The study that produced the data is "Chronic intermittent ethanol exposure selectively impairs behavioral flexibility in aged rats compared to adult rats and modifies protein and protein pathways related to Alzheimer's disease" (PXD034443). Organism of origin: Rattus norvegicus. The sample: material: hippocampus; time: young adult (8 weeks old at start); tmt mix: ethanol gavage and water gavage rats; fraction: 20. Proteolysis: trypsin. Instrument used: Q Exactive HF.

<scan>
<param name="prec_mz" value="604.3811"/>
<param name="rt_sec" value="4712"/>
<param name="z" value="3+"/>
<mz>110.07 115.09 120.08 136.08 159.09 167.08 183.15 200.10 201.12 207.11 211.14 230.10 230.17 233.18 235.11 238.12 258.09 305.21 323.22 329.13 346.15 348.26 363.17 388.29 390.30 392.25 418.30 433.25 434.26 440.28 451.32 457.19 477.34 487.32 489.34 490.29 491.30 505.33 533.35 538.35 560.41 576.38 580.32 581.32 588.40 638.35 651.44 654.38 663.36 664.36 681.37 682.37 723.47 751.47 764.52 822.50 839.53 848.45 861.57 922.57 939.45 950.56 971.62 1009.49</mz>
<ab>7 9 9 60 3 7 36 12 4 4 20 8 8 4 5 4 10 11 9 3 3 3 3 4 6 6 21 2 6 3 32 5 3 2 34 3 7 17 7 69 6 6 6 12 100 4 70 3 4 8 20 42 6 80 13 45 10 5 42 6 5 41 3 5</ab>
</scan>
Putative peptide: (tmtpro)-IAVYAQPIISK(tmtpro) (confident)
PTMs: a TMTpro tag on the N-terminus and a TMTpro tag on K11; Calculated mass: 1810.1214 Da; Mass error: +0.1 ppm; Explained intensity: 72%; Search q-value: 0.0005
Explained peaks: 136.08 = imm Y, 183.15 = internal-PI-CO, 200.10 = internal-AQ, 201.12 = internal-IS, 207.11 = internal-YA-CO, 211.14 = internal-PI, 235.11 = internal-YA, 305.21 = intact tag, 363.17 = internal-YAQ, 390.30 = a1, 418.30 = b1, 451.32 = y1, 489.34 = b2, 538.35 = y2, 560.41 = a3, 588.40 = b3, 651.44 = y3, 723.47 = a4, 751.47 = b4, 764.52 = y4, 822.50 = b5, 861.57 = y5, 922.57 = a6, 950.56 = b6, 971.62 = y6-H2O